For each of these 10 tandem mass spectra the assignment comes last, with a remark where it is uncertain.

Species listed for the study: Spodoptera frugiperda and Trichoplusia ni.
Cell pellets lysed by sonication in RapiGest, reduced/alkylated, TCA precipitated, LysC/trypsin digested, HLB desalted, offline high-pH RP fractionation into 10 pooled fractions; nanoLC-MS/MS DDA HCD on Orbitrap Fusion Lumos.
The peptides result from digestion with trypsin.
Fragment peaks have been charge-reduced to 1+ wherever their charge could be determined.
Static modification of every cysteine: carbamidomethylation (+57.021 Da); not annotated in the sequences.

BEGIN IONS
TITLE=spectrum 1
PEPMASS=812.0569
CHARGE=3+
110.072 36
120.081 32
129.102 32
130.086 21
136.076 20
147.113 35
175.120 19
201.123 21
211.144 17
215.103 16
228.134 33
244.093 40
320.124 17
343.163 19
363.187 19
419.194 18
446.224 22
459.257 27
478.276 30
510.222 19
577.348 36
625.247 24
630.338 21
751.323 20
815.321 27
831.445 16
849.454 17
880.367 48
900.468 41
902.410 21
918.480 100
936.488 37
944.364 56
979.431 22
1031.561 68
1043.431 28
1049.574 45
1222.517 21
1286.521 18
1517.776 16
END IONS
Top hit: LNIHVGNTSLVDQVEW[+3.9949]DM[+15.9949]SEK (prob. 0.90)
Assignments: H immonium (110.07), y_1-H2O (129.10), y_1-NH3 (130.09), y_1 (147.11), int(SL) (201.12), int(VD) (215.10), b_2 (228.13), int(DQ) (244.09), int(EW[+3.9949]) (320.12), int(VDQ) (343.16), y_3 (363.19), int(VEW[+3.9949]) (419.19), y_4-CH4SO (446.22), b_4 (478.28), y_4 (510.22), b_5 (577.35), y_5 (625.25), y_6-CH4SO (751.32), y_6 (815.32), b_8-H2O (831.45), b_8 (849.45), y_7-CH4SO (880.37), b_9-H2O (918.48), b_9 (936.49), y_7 (944.36), y_8-CH4SO (979.43), b_10-H2O (1031.56), y_8 (1043.43), b_10 (1049.57), y_10-CH4SO (1222.52), y_10 (1286.52)

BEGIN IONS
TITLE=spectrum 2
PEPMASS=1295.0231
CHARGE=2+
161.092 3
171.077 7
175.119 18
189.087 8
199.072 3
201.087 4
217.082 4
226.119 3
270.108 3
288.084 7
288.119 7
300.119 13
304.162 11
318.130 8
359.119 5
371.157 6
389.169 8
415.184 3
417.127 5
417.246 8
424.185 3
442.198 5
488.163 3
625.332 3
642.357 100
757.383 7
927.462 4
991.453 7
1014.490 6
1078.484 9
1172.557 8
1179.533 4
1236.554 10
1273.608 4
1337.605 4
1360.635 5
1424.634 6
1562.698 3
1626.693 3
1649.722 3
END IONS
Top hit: TSEAAN[+0.9840]GDESSDSTGTSSM[+15.9949]DPQLER (prob. 0.90)
Assignments: a_2 (161.09), b_2-H2O (171.08), y_1 (175.12), b_2 (189.09), int(SE-H2O) (199.07), int(EA) (201.09), int(SE) (217.08), int(PQ) (226.12), int(SEA-H2O) (270.11), int(N[+0.9840]GD) (288.08), int(SEA) (288.12), b_3-H2O (300.12), y_2 (304.16), b_3 (318.13), int(AN[+0.9840]GD) (359.12), b_4-H2O (371.16), b_4 (389.17), int(N[+0.9840]GDE) (417.13), y_3 (417.25), b_5-H2O (442.20), y_5-NH3 (625.33), y_5 (642.36), y_6 (757.38), y_8 (991.45), y_9-CH4SO (1014.49), y_9 (1078.48), y_11-CH4SO (1172.56), y_10 (1179.53), y_11 (1236.55), y_12-CH4SO (1273.61), y_12 (1337.61), y_13-CH4SO (1360.64), y_13 (1424.63), y_15-CH4SO (1562.70), y_15 (1626.69), y_16-CH4SO (1649.72)

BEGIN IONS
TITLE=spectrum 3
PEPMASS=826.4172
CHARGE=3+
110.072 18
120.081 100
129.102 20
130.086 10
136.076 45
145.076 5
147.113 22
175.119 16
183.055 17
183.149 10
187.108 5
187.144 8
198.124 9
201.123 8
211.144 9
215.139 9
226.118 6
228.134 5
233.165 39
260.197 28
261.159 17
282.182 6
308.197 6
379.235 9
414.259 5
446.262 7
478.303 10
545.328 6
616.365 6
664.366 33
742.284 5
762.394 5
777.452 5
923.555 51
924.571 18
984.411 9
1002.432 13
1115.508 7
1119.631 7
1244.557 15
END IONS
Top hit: LFADESHW[+15.9949]LEYFPPLAVADLK (prob. 0.60) or LFADESH[+15.9949]WLEYFPPLAVADLK (prob. 0.05)
Assignments under the best match: H immonium (110.07), F immonium (120.08), y_1-H2O (129.10), y_1-NH3 (130.09), Y immonium (136.08), y_1 (147.11), int(PL-CO) (183.15), int(PL) (211.14), a_2 (233.17), y_2 (260.20), b_2 (261.16), int(PLA) (282.18), int(PPL) (308.20), int(PPLA) (379.24), y_4 (446.26), int(PPLAV) (478.30), y_5 (545.33), y_6 (616.37), y_9 (923.56), b_8-H2O (984.41), b_8 (1002.43), b_9 (1115.51), b_10 (1244.56)

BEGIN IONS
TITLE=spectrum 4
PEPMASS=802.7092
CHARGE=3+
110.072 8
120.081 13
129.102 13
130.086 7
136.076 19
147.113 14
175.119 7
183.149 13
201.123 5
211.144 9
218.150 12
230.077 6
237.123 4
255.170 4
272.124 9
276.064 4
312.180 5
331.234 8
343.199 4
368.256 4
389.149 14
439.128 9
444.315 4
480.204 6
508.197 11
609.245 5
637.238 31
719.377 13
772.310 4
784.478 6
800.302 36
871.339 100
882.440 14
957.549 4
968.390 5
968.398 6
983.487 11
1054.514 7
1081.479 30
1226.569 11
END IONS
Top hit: CLN[-17.0265]HEYAPIVGDATYCDLIAK (prob. 0.70)
Assignments: H immonium (110.07), y_1-H2O (129.10), y_1-NH3 (130.09), Y immonium (136.08), y_1 (147.11), int(PI-CO) (183.15), y_2-NH3 (201.12), int(PI) (211.14), y_2 (218.15), int(VGD) (272.12), int(CD) (276.06), y_3 (331.23), int(CDL) (389.15), int(YCD) (439.13), y_4 (444.32), a_4 (480.20), b_4 (508.20), a_5 (609.25), b_5 (637.24), y_6 (719.38), a_6 (772.31), b_6 (800.30), b_7 (871.34), y_7 (882.44), b_8 (968.39), y_8 (983.49), y_9 (1054.51), b_9 (1081.48), y_11 (1226.57)

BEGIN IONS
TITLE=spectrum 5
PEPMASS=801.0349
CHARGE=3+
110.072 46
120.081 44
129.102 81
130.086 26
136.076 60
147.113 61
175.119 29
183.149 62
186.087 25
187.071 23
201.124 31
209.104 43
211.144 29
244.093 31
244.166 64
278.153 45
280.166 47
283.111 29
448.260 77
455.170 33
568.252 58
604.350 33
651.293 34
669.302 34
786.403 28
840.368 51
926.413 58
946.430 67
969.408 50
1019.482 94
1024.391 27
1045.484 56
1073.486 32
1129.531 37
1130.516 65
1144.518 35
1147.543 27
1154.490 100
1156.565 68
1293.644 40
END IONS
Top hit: HAMDLTNGEQGVQGDDQGVGLMK selected as M+1 (prob. 0.99)
Assignments: H immonium (110.07), y_1-H2O (129.10), y_1-NH3 (130.09), y_1 (147.11), int(QG) (186.09), int(GE) (187.07), b_2 (209.10), int(DQ) (244.09), y_2 (278.15), y_4 (448.26), b_4 (455.17), b_5 (568.25), y_6 (604.35), b_6-H2O (651.29), b_6 (669.30), b_8 (840.37), b_9 (969.41), y_10 (1019.48), y_11-H2O (1129.53), y_11-NH3 (1130.52), y_11 (1147.54), b_11 (1154.49)

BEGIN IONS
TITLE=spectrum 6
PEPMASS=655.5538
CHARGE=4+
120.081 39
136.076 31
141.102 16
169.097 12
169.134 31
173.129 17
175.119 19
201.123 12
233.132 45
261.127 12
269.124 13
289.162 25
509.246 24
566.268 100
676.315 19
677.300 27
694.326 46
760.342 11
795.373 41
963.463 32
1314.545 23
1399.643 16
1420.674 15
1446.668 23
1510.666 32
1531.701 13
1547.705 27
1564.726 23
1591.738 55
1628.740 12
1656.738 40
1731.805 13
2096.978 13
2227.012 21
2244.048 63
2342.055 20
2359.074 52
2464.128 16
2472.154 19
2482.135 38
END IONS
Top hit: not identified

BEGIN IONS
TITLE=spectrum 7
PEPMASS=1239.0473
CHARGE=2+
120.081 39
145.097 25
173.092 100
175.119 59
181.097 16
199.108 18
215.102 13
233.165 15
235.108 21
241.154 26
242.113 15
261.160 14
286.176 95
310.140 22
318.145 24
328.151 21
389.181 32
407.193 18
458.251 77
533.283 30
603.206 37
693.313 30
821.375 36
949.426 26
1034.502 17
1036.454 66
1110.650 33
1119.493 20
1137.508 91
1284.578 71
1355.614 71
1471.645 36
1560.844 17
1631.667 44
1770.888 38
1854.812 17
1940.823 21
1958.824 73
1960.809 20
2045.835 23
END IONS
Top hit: TAIFSPTECDAFTSQQCGW[+15.9949]VR (prob. 0.70)
Assignments: F immonium (120.08), a_2 (145.10), b_2 (173.09), y_1 (175.12), int(PT-H2O) (181.10), int(PT) (199.11), int(IF-CO) (233.17), int(FS) (235.11), int(IF) (261.16), b_3 (286.18), int(PTE-H2O) (310.14), int(PTE) (328.15), int(AFTS) (407.19), y_3-H2O (458.25), y_4 (533.28), int(PTECD) (603.21), y_5 (693.31), y_6 (821.38), y_7 (949.43), y_8 (1036.45), y_9-H2O (1119.49), y_9 (1137.51), y_10 (1284.58), y_11 (1355.61)

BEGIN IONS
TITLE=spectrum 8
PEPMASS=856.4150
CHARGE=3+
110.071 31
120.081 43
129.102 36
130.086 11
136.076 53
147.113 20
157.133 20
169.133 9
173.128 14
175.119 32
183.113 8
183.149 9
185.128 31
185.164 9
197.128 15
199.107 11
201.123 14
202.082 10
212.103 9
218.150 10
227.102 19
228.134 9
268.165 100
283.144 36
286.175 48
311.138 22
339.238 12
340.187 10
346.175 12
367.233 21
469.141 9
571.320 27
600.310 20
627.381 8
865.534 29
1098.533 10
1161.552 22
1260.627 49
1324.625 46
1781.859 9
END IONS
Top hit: YFVDMKPTWHVDEAFVPNVDR selected as M+2 (prob. 0.90)
Assignments: H immonium (110.07), F immonium (120.08), Y immonium (136.08), y_1 (175.12), a_2 (283.14), b_2 (311.14), y_5 (600.31), y_10 (1161.55), y_11 (1260.63), y_15 (1781.86)

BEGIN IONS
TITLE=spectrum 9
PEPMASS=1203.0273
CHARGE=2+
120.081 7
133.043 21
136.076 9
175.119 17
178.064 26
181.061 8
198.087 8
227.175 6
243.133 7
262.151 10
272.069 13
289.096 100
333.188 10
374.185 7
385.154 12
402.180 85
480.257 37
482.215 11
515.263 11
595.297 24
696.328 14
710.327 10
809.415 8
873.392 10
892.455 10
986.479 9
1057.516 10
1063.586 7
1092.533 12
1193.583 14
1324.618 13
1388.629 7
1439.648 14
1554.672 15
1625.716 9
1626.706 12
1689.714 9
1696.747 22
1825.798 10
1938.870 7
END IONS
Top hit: CQLLEAADDM[+15.9949]TAEMLTDFASR selected as M+1 (prob. 0.55) or CQLLEAADDMTAEM[+15.9949]LTDFASR selected as M+1 (prob. 0.45)
Assignments under the best match: F immonium (120.08), a_1 (133.04), y_1 (175.12), int(LL) (227.18), int(LE) (243.13), y_2 (262.15), b_2-NH3 (272.07), b_2 (289.10), y_3 (333.19), a_3 (374.19), b_3-NH3 (385.15), b_3 (402.18), y_4 (480.26), b_4 (515.26), y_6 (696.33), y_7 (809.42), y_12-CH4SO (1324.62), y_12 (1388.63), y_13-CH4SO (1439.65), y_14-CH4SO (1554.67), y_15-CH4SO (1625.72), y_15-CH4SO 13C (1626.71), y_15 (1689.71), y_16-CH4SO (1696.75), y_17-CH4SO (1825.80), y_18-CH4SO (1938.87)

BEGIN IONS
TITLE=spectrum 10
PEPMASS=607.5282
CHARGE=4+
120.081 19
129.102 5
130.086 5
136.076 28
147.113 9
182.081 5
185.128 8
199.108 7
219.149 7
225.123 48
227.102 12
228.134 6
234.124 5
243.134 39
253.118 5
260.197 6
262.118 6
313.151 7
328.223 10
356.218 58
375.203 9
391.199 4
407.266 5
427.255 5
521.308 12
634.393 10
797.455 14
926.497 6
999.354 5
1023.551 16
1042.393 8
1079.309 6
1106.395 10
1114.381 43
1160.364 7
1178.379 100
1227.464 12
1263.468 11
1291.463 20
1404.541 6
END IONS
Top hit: VFIM[+15.9949]DNCEDLIPEYLNFIK with a calcium ion in place of two protons (+37.947 Da); the site is not settled (prob. 0.90)
Assignments: F immonium (120.08), y_1-H2O (129.10), y_1-NH3 (130.09), Y immonium (136.08), y_1 (147.11), int(PE-CO) (199.11), a_2 (219.15), int(PE) (227.10), int(LN) (228.13), int(NF-CO) (234.12), y_2 (260.20), int(NF) (262.12), int(LNF) (375.20), int(YLN) (391.20), y_3 (407.27), y_4 (521.31), y_5 (634.39), y_6 (797.46), y_7 (926.50), b_8-CH4SO (999.35), y_8 (1023.55), b_9-CH4SO (1114.38), b_9-H2O (1160.36), b_9 (1178.38), b_10-CH4SO (1227.46), a_10 (1263.47), b_10 (1291.46), b_11 (1404.54)